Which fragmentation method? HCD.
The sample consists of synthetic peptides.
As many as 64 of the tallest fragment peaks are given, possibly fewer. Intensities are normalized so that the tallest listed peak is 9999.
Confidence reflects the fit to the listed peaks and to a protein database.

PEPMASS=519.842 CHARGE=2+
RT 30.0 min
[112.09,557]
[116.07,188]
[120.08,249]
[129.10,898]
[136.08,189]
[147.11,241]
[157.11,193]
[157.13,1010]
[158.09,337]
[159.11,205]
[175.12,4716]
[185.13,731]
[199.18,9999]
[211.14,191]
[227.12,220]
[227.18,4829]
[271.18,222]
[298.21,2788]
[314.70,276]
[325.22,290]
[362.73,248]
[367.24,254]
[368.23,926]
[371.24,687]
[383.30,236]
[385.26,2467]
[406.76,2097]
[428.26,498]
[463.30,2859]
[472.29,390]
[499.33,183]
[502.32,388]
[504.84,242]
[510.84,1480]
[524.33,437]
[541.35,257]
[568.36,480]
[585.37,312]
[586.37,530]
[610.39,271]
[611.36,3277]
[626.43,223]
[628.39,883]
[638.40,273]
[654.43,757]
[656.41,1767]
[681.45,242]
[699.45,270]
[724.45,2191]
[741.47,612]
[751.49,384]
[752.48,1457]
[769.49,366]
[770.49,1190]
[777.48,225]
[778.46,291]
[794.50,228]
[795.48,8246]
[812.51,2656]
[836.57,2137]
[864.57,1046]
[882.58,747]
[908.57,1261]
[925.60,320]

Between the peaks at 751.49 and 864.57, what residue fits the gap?
The separation is 113.08, consistent with leucine or isoleucine (L/I) at residue mass 113.08.

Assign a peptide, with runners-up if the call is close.
LIAISRPLR - very high

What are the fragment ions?
a(2) = 199.18, y(7)-NH3 = 795.48, b(2) = 227.18, y(1) = 175.12, y(5)-NH3 = 611.36, y(8) 2+ = 463.30, b(3) = 298.21, y(7) = 812.51, y(3) = 385.26, y(6)-NH3 = 724.45, a(8) = 836.57, y(7) 2+ = 406.76, p-H2O 2+ = 510.84, y(8)-NH3 = 908.57, b(8) = 864.57, int. IA-CO = 157.13, y(3)-NH3 = 368.23, y(5) = 628.39, b(6) = 654.43, int. IA = 185.13, y(6) 2+ = 371.24, y(6) = 741.47, imm. R-NH3 = 112.09, int. AISR = 428.26, y(4)-NH3 = 524.33, b(7) = 751.49, y(1)-NH3 = 158.09, y(8) = 925.60, y(5) 2+ = 314.70, y(4) = 541.35, b(7)-H2O 2+ = 367.24, y(6)-NH3 2+ = 362.73, y(7)-H2O = 794.50, a(6) = 626.43, y(4) 2+ = 271.18, int. PL = 211.14

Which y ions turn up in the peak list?
y1, y3, y4, y5, y6, y7 and y8.

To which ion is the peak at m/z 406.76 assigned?
m/z 406.76 is labelled y(7) 2+, which refers to the last 7 residues (AISRPLR), charge 2+.

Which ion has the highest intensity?
m/z 199.18 is a(2): the first 2 residues (LI), charge 1+, minus CO.

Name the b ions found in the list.
b2, b3, b6, b7 and b8.